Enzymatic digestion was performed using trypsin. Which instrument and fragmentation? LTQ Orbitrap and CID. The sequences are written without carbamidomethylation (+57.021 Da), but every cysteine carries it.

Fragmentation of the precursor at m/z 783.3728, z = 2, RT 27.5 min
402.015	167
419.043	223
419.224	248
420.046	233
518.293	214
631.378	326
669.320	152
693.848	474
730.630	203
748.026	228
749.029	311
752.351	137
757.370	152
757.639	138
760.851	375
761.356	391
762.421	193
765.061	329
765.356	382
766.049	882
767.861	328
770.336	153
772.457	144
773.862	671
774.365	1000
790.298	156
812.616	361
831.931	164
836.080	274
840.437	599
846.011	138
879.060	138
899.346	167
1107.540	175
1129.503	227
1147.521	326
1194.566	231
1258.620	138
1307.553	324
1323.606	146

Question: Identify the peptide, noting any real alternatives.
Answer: ELESDETMLVQSGK 99%

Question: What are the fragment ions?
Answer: y4 = 419.224; y5 = 518.293; y6 = 631.378; y7 = 762.421; prec-H2O^2 = 774.365; y10 = 1107.540; b10-H2O = 1129.503; b10 = 1147.521; y11 = 1194.566; y12 = 1323.606